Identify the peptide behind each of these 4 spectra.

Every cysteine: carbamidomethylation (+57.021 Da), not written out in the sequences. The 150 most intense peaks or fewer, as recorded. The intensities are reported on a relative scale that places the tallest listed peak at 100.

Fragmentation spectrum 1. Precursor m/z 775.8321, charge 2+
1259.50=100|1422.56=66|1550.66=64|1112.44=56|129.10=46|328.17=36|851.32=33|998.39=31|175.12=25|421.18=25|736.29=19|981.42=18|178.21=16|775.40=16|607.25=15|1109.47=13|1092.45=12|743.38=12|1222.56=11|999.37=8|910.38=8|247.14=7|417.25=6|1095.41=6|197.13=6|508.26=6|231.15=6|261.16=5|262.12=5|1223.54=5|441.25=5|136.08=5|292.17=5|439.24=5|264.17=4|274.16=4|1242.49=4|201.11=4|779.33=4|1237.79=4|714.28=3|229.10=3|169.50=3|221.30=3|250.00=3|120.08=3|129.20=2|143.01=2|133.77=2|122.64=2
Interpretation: KYFNFDEADMDR (prob. 99%)
Monoisotopic mass: 1549.6507 Da | Precursor mass error: -0.7 ppm | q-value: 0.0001
Fragment annotation:
175.12  y1
421.18  y3
607.25  y5
736.29  y6
851.32  y7
998.39  y8
1112.44  y9
1259.50  y10
1422.56  y11
292.17  b2
439.24  b3
1095.41  y9-NH3
1242.49  y10-NH3
274.16  b2-H2O
264.17  a2
1550.66  parent
262.12  internal FN
120.08  F immonium
136.08  Y immonium

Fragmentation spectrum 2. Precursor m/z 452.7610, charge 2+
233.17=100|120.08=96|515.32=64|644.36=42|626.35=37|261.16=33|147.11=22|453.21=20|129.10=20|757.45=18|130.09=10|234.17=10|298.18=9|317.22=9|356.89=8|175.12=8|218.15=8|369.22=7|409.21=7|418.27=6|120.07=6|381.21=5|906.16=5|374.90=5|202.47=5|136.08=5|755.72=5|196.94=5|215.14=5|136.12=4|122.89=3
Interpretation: FLEPTVAK (prob. 99%)
Monoisotopic mass: 903.5066 Da | Precursor mass error: +1.0 ppm | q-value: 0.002 | Protein: Vam6/Vps39-like protein (LOC113496082, A0A7E5VRT2) | Protein positions: 201-208
Fragment annotation:
147.11  y1
218.15  y2
317.22  y3
418.27  y4
515.32  y5
644.36  y6
757.45  y7
261.16  b2
129.10  y1-H2O
130.09  y1-NH3
626.35  y6-H2O
233.17  a2
298.18  internal PTV
369.22  internal PTVA
120.08  F immonium
234.17  a2 iso1

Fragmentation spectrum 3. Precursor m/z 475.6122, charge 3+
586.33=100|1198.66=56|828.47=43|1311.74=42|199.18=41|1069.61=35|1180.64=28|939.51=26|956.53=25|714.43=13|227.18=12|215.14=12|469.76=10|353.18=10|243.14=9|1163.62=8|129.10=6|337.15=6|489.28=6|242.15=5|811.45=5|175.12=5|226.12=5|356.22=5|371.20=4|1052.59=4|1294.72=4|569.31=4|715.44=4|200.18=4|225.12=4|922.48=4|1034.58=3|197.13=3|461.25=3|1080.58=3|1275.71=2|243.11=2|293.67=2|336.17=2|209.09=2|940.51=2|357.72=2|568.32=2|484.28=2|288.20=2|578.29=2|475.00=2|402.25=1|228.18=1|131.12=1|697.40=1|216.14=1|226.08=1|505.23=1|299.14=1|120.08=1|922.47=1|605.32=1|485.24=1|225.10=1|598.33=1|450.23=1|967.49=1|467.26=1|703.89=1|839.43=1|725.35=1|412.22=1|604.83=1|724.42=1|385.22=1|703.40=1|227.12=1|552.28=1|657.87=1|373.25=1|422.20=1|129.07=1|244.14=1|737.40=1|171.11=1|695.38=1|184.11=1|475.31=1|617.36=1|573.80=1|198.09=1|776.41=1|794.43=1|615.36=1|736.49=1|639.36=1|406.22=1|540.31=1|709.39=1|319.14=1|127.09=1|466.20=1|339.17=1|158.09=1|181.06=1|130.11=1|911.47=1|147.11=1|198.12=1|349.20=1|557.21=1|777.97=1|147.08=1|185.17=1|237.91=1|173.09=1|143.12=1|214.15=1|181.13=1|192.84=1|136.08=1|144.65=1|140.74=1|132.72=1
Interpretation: LLELQNKPSNIR (prob. 99%)
Monoisotopic mass: 1423.8147 Da | Precursor mass error: +0.0 ppm | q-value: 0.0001 | Protein: Ribosome assembly protein 1 (LOC113503609, A0A7E5WLA0) | Protein positions: 9-20
Fragment annotation:
175.12  y1
288.20  y2
402.25  y3
489.28  y4
586.33  y5
293.67  y5++
714.43  y6
357.72  y6++
828.47  y7
956.53  y8
1069.61  y9
1198.66  y10
1311.74  y11
227.18  b2
356.22  b3
158.09  y1-NH3
385.22  y3-NH3
568.32  y5-H2O
569.31  y5-NH3
697.40  y6-NH3
349.20  y6-NH3++
811.45  y7-NH3
406.22  y7-NH3++
939.51  y8-NH3
469.76  y8-H2O++
1052.59  y9-NH3
1180.64  y10-H2O
1294.72  y11-NH3
199.18  a2
214.15  internal LQ-CO
215.14  internal LE-CO
225.12  internal LE-H2O
242.15  internal LQ
243.11  internal QN
243.14  internal LE
299.14  internal PSN
353.18  internal ELQ-H2O
371.20  internal ELQ
412.22  internal PSNI
484.28  internal LELQ
485.24  internal ELQN
200.18  a2 iso1
216.14  internal LE-CO iso1
228.18  b2 iso1
244.14  internal LE iso1
940.51  y8-NH3 iso1

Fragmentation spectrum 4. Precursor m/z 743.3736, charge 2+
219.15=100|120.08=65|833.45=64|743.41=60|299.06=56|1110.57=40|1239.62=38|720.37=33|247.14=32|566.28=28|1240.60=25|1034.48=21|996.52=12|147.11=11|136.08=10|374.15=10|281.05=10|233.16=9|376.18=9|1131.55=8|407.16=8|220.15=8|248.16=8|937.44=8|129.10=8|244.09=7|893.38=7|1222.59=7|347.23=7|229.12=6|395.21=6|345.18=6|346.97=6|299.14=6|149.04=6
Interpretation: FVENYLCNVVTK (prob. 99%)
Monoisotopic mass: 1484.7334 Da | Precursor mass error: -0.5 ppm | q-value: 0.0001
Fragment annotation:
147.11  y1
248.16  y2
347.23  y3
720.37  y6
833.45  y7
996.52  y8
1110.57  y9
1239.62  y10
247.14  b2
376.18  b3
129.10  y1-H2O
1222.59  y10-NH3
219.15  a2
229.12  internal VE
244.09  internal EN
374.15  internal CNV
407.16  internal ENY
120.08  F immonium
136.08  Y immonium
220.15  a2 iso1

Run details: Organisms in this study: Spodoptera frugiperda and Trichoplusia ni. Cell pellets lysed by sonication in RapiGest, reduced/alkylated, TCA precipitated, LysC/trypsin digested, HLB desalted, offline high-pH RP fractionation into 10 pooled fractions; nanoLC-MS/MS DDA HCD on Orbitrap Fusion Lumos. The proteins underwent trypsin digestion. Where isotope peaks gave a fragment's charge, it was converted to its singly charged m/z.